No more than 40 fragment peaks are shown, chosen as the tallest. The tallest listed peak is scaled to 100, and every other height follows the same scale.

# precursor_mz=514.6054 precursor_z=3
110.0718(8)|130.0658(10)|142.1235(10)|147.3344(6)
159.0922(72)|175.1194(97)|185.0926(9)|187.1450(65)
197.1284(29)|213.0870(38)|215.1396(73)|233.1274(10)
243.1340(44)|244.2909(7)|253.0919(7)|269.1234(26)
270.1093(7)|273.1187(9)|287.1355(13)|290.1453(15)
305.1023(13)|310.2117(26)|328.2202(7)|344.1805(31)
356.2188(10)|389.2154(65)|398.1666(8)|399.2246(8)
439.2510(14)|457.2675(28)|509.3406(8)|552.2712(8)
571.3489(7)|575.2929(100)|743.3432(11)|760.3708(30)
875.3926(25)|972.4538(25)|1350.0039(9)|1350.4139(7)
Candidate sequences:
1. ITLELPDGQWVDR (confidence 99%)
PTMs: none
Chemical formula: C69H108N18O22
Mass error: +3.8 ppm
Intensity explained: 84%
Protein match: 1,4-alpha-glucan-branching enzyme (SMACR_04163, A0A8S8ZS78)
Protein's organism: Sordaria macrospora
Neutral mass: 1540.794 Da
Annotated peaks: immonium W 159.0922, y1 175.1194, PD-CO internal 185.0926, a2 187.1450, b2-H2O 197.1284, PD internal 213.0870, b2 215.1396, LE internal 243.1340, PDG internal 270.1093, y2-NH3 273.1187, y2 290.1453, b3-H2O 310.2117, b3 328.2202, TLE internal 344.1805, LEL internal 356.2188, y3 389.2154, PDGQ internal 398.1666, b4-H2O 439.2510, b4 457.2675, y4 575.2929, y6-NH3 743.3432, y6 760.3708, y7 875.3926, y8 972.4538

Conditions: The sample was prepared from Sordaria macrospora. Cleavage enzyme: trypsin. Fragmentation was carried out by HCD, with Q Exactive HF as the instrument.